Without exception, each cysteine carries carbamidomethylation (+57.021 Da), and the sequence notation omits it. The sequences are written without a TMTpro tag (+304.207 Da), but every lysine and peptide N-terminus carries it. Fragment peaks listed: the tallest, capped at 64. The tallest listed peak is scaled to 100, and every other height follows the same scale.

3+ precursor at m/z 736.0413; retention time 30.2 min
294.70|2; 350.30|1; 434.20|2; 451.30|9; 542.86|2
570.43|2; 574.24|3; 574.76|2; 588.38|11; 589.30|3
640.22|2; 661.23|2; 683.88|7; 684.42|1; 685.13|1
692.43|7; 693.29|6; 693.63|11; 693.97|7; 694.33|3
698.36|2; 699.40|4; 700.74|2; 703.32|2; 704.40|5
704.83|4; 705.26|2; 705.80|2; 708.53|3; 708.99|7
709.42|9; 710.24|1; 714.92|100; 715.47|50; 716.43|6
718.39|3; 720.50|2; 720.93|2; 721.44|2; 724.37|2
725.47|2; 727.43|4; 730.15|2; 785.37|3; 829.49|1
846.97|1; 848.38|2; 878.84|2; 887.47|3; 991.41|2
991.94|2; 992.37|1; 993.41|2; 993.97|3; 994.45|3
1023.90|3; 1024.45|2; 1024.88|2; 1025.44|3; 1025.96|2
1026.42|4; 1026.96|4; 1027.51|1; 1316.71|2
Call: EM[Oxidation]GFTNM[Oxidation]TEIQHK [high, 90%]
Mods: oxidation on M2 and oxidation on M7
Formula: C82[13C]14H154N20[15N]4O30S2
Backbone bonds with an ion: 4 of 12
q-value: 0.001
Protein: ATP-dependent RNA helicase DDX18 (DDX18, Q9NVP1)
Neutral mass: 2205.102 Da
Residues whose order the peaks leave open: E1-F4, T5-M7, T8-Q11
Ions assigned:
451.30 → y1
574.24 → b7^2
588.38 → y2
589.30 → y2+i
699.40 → y3-NH3
785.37 → b4

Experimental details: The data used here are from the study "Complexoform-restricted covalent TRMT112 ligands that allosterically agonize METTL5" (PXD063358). This sample is of Homo sapiens origin. Conditions of this sample: strain: Ramos; material: cells; extract: streptavidin enrichment of probe-labelled proteins (protein-directed ABPP); method: TMT multiplex, MS3, Orbitrap; multiplexed conditions: DMSO or competitors FWG-1A, FWG-1B, FWG-2A, FWG-2B (50 µM, 3 h) followed by alkyne probes FWG-3A, FWG-3B, FWG-4A, FWG-4B (10 µM, 1 h); fraction: 07. The proteins had been digested by trypsin. Fragmentation technique: CID. Low-resolution MS/MS; allow 0.5 m/z on fragment masses.